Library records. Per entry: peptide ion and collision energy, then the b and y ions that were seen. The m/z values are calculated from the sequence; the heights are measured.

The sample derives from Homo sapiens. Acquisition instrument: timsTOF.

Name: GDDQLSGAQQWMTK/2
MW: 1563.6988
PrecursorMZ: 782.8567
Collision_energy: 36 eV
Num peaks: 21
248.160 395 y2
288.083 491 b3
379.201 435 y3
416.141 999 b4
529.225 655 b5
565.280 959 y4
616.257 909 b6
673.279 435 b7
693.339 988 y5
744.316 282 b8
821.397 429 y6
872.374 615 b9
892.435 237 y7
949.456 942 y8
1000.433 192 b10
1036.488 243 y9
1149.572 186 y10
1186.512 390 b11
1277.631 248 y11
1317.553 254 b12
1418.600 418 b13

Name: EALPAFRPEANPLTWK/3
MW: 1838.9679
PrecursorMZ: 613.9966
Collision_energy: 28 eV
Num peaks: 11
314.171 488 b3
333.192 212 y2
434.240 353 y3
606.330 520 y10(2+)
644.377 362 y5
679.864 416 y11(2+)
715.383 574 y12(2+)
758.420 398 y6
763.909 999 y13(2+)
820.451 420 y14(2+)
1055.552 226 y9

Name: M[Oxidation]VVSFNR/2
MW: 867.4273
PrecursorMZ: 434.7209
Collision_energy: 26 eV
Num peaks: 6
247.111 234 b2
289.162 351 y2
436.230 652 y3
523.262 889 y4
622.331 999 y5
721.399 340 y6

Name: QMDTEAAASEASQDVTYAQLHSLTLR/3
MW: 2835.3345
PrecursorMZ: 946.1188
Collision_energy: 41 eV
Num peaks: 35
260.106 453 b2
288.203 494 y2
375.133 309 b3
420.259 324 y7(2+)
476.181 201 b4
502.335 463 y4
519.806 324 y9(2+)
589.367 206 y5
605.224 407 b5
651.862 386 y11(2+)
676.261 391 b6
726.426 366 y6
747.298 211 b7
758.910 551 y13(2+)
818.335 293 b8
822.939 268 y14(2+)
839.510 412 y7
866.455 386 y15(2+)
901.973 366 y16(2+)
966.495 983 y17(2+)
967.568 108 y8
1010.011 999 y18(2+)
1038.605 216 y9
1045.529 721 y19(2+)
1081.048 438 y20(2+)
1105.447 216 b11
1116.566 386 y21(2+)
1124.495 381 b21(2+)
1181.088 443 y22(2+)
1201.669 216 y10
1231.612 299 y23(2+)
1289.125 237 y24(2+)
1302.716 376 y11
1534.633 170 b15
1635.680 268 b16

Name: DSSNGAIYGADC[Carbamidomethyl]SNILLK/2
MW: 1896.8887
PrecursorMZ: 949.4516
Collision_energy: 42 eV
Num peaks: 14
373.281 493 y3
486.365 652 y4
532.200 319 b6
645.284 347 b7
808.347 506 b8
847.471 520 y7
865.369 361 b9
936.406 999 b10
962.498 243 y8
1033.535 416 y9
1090.556 291 y10
1253.620 624 y11
1366.703 375 y12
1412.538 180 b14

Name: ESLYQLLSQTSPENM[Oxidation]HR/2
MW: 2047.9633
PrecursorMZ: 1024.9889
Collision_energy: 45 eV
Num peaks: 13
573.256 394 y4
621.288 352 b5
734.372 718 b6
799.352 640 y6
847.456 380 b7
886.384 331 y7
987.431 999 y8
1062.547 471 b9
1115.490 295 y9
1163.594 246 b10
1202.522 218 y10
1315.606 352 y11
1347.679 647 b12